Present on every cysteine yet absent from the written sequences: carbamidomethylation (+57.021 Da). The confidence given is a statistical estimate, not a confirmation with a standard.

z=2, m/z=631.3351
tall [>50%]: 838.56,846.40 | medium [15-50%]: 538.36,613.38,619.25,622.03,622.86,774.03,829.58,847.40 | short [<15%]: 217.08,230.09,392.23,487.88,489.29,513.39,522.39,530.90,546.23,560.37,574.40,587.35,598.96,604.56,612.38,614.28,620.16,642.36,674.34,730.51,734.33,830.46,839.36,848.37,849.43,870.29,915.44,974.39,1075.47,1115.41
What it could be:
* SVTKPDLESSAK (0.99)
Molecular formula: C53H92N14O21
Error: -0.4 ppm
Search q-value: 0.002
Measured neutral mass: 1260.656 Da
Order not fixed by the main ion series: S1-V2, D6-E8, S9-A11
Peak annotations: 846.40 [y8]; 622.03 [precursor-18^2]; 847.40 [y8 M+1]; 538.36 [y10^2]; 1075.47 [y10]; 487.88 [y9^2]; 392.23 [y4]; 974.39 [y9]; 1115.41 [b11]; 513.39 [b5]; 870.29 [b8]

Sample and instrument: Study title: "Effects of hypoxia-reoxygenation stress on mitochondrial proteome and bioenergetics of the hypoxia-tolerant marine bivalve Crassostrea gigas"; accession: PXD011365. The sample was taken from Magallana gigas. Digestion protease: trypsin. Expect fragment mass errors of up to 0.5 m/z.